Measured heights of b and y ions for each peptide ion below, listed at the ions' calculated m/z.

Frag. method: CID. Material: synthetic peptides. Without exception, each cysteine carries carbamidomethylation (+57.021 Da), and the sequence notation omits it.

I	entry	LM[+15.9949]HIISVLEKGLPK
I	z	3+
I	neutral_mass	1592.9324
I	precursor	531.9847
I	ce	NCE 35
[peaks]
199.596 4% "b3^2"
244.166 12% "y2"
261.127 9% "b2"
271.687 2% "y5^2"
336.208 1% "y6^2"
356.197 3% "b6^2"
357.250 6% "y3"
392.750 8% "y7^2"
398.186 5% "b3"
405.731 2% "b7^2"
414.271 9% "y4"
442.284 5% "y8^2"
462.273 1% "b8^2"
485.800 8% "y9^2"
511.270 100% "b4"
526.794 4% "b9^2"
542.366 15% "y5"
590.842 4% "b10^2"
598.884 11% "y11^2"
619.352 10% "b11^2"
624.354 16% "b5"
667.414 79% "y12^2"
671.409 14% "y6"
675.894 13% "b12^2"
711.386 6% "b6"
724.421 6% "b13^2"
740.931 9% "y13^2"
784.493 10% "y7"
810.454 6% "b7"
883.561 2% "y8"
923.538 2% "b8"
970.593 4% "y9"
1052.581 3% "b9"
1083.677 7% "y10"

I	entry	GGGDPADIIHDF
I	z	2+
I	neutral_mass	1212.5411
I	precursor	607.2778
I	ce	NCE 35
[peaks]
281.113 3% "y2"
287.099 29% "b4"
380.187 2% "y6^2"
384.151 4% "b5"
415.706 1% "y7^2"
418.172 23% "y3"
455.188 13% "b6"
464.232 59% "y8^2"
467.225 4% "b10^2"
521.746 17% "y9^2"
524.738 26% "b11^2"
531.256 65% "y4"
550.256 16% "y10^2"
570.215 19% "b7"
578.767 8% "y11^2"
644.340 20% "y5"
683.299 25% "b8"
759.367 51% "y6"
796.384 31% "b9"
830.404 9% "y7"
927.457 100% "y8"
933.442 7% "b10"
1042.484 2% "y9"
1048.469 4% "b11"
1099.505 1% "y10"

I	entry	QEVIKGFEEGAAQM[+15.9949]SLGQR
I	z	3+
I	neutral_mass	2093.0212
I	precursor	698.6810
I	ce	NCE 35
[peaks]
258.108 5% "b2"
280.661 2% "y5^2"
303.178 12% "y2"
328.192 2% "b6^2"
354.179 5% "y6^2"
357.177 10% "b3"
360.199 100% "y3"
418.208 21% "y7^2"
453.727 35% "y8^2"
470.261 10% "b4"
473.283 27% "y4"
489.245 10% "y9^2"
517.756 9% "y10^2"
530.769 2% "b9^2"
559.280 4% "b10^2"
560.315 77% "y5"
582.277 17% "y11^2"
594.798 15% "b11^2"
598.356 2% "b5"
630.317 28% "b12^2"
646.799 9% "y12^2"
655.377 3% "b6"
707.350 55% "y6"
720.333 11% "y13^2"
748.844 15% "y14^2"
767.864 36% "b14^2"
802.446 20% "b7"
811.380 12% "b15^2"
812.891 10% "y15^2"
835.409 68% "y7"
867.922 42% "b16^2"
869.433 25% "y16^2"
896.433 12% "b17^2"
906.446 42% "y8"
918.967 45% "y17^2"
931.488 4% "b8"
960.462 33% "b18^2"
977.483 8% "y9"
983.489 3% "y18^2"
1034.505 15% "y10"
1060.531 5% "b9"
1117.552 4% "b10"
1163.547 5% "y11"
1188.589 6% "b11"
1259.627 8% "b12"

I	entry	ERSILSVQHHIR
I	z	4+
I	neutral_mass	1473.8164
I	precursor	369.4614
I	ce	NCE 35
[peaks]
175.119 2% "y1"
286.151 10% "b2"
292.831 9% "y7^3"
300.179 7% "b5^2"
330.526 14% "y8^3"
343.695 1% "b6^2"
345.693 3% "y5^2"
350.861 3% "b9^3"
395.228 9% "y6^2"
438.744 100% "y7^2"
449.265 1% "y11^3"
486.267 17% "b4"
495.286 17% "y8^2"
599.351 1% "b5"

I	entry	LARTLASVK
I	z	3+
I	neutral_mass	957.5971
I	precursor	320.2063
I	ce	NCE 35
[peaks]
147.113 4% "y1"
167.110 1% "y3^2"
185.128 4% "b2"
202.629 5% "y4^2"
221.642 1% "b4^2"
246.181 2% "y2"
278.184 19% "b5^2"
333.213 17% "y3"
341.230 4% "b3"
387.745 28% "y7^2"
404.250 35% "y4"
406.753 2% "b8^2"
423.264 100% "y8^2"
442.277 6% "b4"
555.361 5% "b5"

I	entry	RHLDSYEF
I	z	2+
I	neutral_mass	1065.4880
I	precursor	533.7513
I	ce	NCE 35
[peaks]
166.086 6% "y1"
294.167 4% "b2"
295.129 3% "y2"
386.690 4% "b6^2"
407.251 7% "b3"
451.212 100% "b7^2"
458.192 2% "y3"
522.278 6% "b4"
609.310 5% "b5"
660.251 1% "y5"
772.374 20% "b6"
773.335 7% "y6"
901.416 23% "b7"

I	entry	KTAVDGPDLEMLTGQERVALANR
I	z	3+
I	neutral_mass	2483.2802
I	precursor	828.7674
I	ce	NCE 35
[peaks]
400.255 3% "b4"
515.282 8% "b5"
544.320 1% "y5"
557.310 2% "y10^2"
572.304 1% "b6"
607.834 2% "y11^2"
643.389 1% "y6"
664.376 2% "y12^2"
714.856 1% "b14^2"
729.896 9% "y13^2"
784.384 4% "b8"
794.417 6% "y14^2"
799.490 2% "y7"
850.959 24% "y15^2"
908.473 3% "y16^2"
921.457 1% "b17^2"
956.999 19% "y17^2"
985.510 100% "y18^2"
1006.510 1% "b19^2"
1026.510 2% "b10"
1043.023 43% "y19^2"
1063.052 1% "b20^2"
1092.557 15% "y20^2"
1098.570 1% "b21^2"
1128.076 35% "y21^2"
1155.592 3% "b22^2"
1178.600 32% "y22^2"

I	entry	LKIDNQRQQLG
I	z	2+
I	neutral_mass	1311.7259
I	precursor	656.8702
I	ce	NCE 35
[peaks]
242.186 17% "b2"
292.674 1% "b5^2"
355.270 15% "b3"
356.703 4% "b6^2"
434.754 5% "b7^2"
445.241 3% "y4"
470.297 28% "b4"
479.739 6% "y8^2"
498.783 14% "b8^2"
536.281 5% "y9^2"
562.812 51% "b9^2"
584.340 11% "b5"
600.328 46% "y10^2"
601.342 25% "y5"
619.354 79% "b10^2"
712.399 10% "b6"
729.400 13% "y6"
843.443 61% "y7"
868.500 14% "b7"
958.470 65% "y8"
996.559 16% "b8"
1071.554 100% "y9"
1124.617 3% "b9"

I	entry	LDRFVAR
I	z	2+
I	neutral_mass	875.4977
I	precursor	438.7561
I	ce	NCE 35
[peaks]
175.119 17% "y1"
229.118 4% "b2"
246.156 3% "y2"
316.182 8% "b5^2"
324.701 100% "y5^2"
345.224 5% "y3"
382.214 3% "y6^2"
385.219 5% "b3"
492.293 16% "y4"
532.288 6% "b4"
631.356 10% "b5"
702.393 16% "b6"

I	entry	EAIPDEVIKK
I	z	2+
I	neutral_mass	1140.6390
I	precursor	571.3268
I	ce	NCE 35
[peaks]
201.087 16% "b2"
275.208 3% "y2"
314.171 10% "b3"
388.292 2% "y3"
411.224 1% "b4"
414.745 51% "y7^2"
471.287 19% "y8^2"
487.360 3% "y4"
498.274 2% "b9^2"
506.806 8% "y9^2"
526.251 6% "b5"
616.403 10% "y5"
655.293 2% "b6"
731.430 5% "y6"
754.362 4% "b7"
828.483 100% "y7"
867.446 3% "b8"
941.567 4% "y8"
995.541 2% "b9"

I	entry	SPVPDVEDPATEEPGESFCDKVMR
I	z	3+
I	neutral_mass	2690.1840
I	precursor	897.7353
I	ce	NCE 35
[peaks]
284.160 3% "b3"
533.323 2% "y4"
595.309 2% "b6"
663.302 8% "y11^2"
724.351 2% "b7"
727.824 3% "y12^2"
792.345 2% "y13^2"
808.380 2% "y6"
839.378 5% "b8"
878.387 2% "y15^2"
926.914 30% "y16^2"
984.427 8% "y17^2"
1007.468 1% "b10"
1042.481 3% "y8"
1048.949 8% "y18^2"
1098.483 9% "y19^2"
1108.516 1% "b11"
1155.996 6% "y20^2"
1204.523 100% "y21^2"
1237.558 1% "b12"
1254.057 5% "y22^2"
1325.598 5% "y11"
1366.601 3% "b13"
1852.820 2% "y16"

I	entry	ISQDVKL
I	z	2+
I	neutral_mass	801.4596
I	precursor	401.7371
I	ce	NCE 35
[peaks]
132.102 14% "y1"
201.123 42% "b2"
260.197 19% "y2"
301.679 17% "y5^2"
329.182 5% "b3"
336.190 19% "b6^2"
345.195 41% "y6^2"
359.265 47% "y3"
444.209 37% "b4"
474.292 29% "y4"
543.277 27% "b5"
602.351 100% "y5"
671.372 29% "b6"
689.383 78% "y6"

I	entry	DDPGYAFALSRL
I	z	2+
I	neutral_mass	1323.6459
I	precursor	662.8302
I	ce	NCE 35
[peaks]
288.203 3% "y2"
375.235 8% "y3"
385.135 2% "b4"
488.319 8% "y4"
548.199 100% "b5"
559.356 8% "y5"
597.283 83% "b11^2"
605.317 2% "y11^2"
619.236 11% "b6"
706.425 12% "y6"
766.304 8% "b7"
777.462 18% "y7"
837.341 6% "b8"
940.525 2% "y8"
950.425 12% "b9"
997.547 1% "y9"
1037.457 5% "b10"
1094.599 2% "y10"
1193.559 2% "b11"